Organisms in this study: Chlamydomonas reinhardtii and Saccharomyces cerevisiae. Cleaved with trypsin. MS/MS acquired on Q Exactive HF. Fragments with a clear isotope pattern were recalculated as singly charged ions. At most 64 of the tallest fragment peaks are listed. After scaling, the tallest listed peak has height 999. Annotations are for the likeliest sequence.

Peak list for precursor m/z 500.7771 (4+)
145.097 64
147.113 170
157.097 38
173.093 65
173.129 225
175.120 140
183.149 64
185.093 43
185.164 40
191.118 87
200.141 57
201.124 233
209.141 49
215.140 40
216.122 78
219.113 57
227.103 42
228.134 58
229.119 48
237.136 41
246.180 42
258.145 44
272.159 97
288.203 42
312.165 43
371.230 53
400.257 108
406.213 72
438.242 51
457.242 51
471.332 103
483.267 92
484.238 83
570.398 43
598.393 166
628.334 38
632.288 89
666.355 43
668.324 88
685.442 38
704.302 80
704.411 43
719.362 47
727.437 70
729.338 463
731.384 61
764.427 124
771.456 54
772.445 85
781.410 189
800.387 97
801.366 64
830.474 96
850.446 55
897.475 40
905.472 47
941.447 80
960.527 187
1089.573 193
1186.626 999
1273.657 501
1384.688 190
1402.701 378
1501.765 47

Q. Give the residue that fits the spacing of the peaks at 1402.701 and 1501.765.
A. Gap: 99.064 | Match: valine (V) | Residue mass: 99.068

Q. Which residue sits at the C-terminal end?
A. Lysine, K.

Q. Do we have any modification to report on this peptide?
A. Yes, the peptide carries carbamidomethylation on C16.

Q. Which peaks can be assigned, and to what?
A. {"y1": 147.113, "y2": 246.180, "y3": 406.213, "y8": 960.527, "y9": 1089.573, "y10": 1186.626, "y11": 1273.657, "y12": 1402.701, "y13": 1501.765, "b4": 400.257, "b6": 598.393, "b7": 727.437, "y11-H2O(2+)": 628.334, "y12-H2O": 1384.688, "a6": 570.398, "internal TA-CO": 145.097, "internal SP-CO": 157.097, "internal TA": 173.093, "internal VT-CO": 173.129, "internal SP": 185.093, "internal VT": 201.124, "internal PE": 227.103, "internal VE": 229.119, "internal VTA": 272.159, "internal VTAV": 371.230}

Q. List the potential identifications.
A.
#1 KVTAVVESPEGERIVC[Carbamidomethyl]VK: 0.99

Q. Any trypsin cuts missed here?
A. Missed sites: 2, after K1 and R13.

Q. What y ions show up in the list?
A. y1, y2, y3, y8, y9, y10, y11, y12 and y13.

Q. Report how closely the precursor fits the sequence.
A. The m/z should be 500.7766 in theory, so the error is +1.0 ppm.

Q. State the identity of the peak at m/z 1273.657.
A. At m/z 1273.657 the ion is y11, which denotes the last 11 residues (SPEGERIVCVK), charge 1+.